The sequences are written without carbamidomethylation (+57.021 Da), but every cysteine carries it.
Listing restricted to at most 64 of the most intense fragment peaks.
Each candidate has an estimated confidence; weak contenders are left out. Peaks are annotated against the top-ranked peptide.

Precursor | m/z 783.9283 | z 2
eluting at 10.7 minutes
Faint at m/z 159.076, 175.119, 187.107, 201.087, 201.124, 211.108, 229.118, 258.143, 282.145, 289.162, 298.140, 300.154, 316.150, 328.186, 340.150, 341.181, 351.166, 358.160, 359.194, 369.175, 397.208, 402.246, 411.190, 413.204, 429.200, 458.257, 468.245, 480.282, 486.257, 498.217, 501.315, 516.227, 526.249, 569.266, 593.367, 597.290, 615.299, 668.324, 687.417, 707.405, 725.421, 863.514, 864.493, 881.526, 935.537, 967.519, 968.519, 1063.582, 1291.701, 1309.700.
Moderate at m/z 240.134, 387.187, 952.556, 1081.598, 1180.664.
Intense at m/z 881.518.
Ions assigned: y1+ at 175.119, y2+ at 289.162, y3+ at 402.246, y4+ at 501.315, y6+ at 687.417, y8+ at 881.518, y9+ at 952.556, y10+ at 1081.598, y11+ at 1180.664, y12+ at 1309.700, b2+ at 159.076, b3+ at 258.143, b4+ at 387.187, b5+ at 486.257, b6+ at 615.299, y8-H2O+ at 863.514, y8-NH3+ at 864.493, y9-NH3+ at 935.537, y10-H2O+ at 1063.582, y12-H2O+ at 1291.701, b3-H2O+ at 240.134, b4-H2O+ at 369.175, b5-H2O+ at 468.245, b6-H2O+ at 597.290, b7-H2O+ at 668.324, a4+ at 359.194, a5+ at 458.257, int SV at 187.107, int EA at 201.087, int VE-CO at 201.124, int VE-H2O at 211.108, int VE at 229.118, int PPS at 282.145, int EAP at 298.140, int VEA at 300.154, int SVE at 316.150, int VEV at 328.186, int EVE-H2O at 340.150, int EVE at 358.160, int VEAP at 397.208, int EVEA at 429.200, int PPSVV at 480.282, int PPSVVL at 593.367
Rank 1: ASVEVEAPPSVVLNR
P(correct): 0.99
PTMs: none; Formula: C68H115N19O23; Calculated monoisotopic mass: 1565.8413 Da; Mass error: +0.5 ppm; Cleavages seen: 11 of 14

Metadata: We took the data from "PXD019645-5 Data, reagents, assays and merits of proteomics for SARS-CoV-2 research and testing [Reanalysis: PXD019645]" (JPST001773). Deep-scale proteomes of cell line models used in SARS-CoV-2 research (Calu-3, Caco-2, ACE2-transfected A549, Vero E6) and proteome changes upon viral infection of Vero E6 cells, reanalysed here. Enzyme: trypsin. What were the spectra measured on? Orbitrap Fusion Lumos.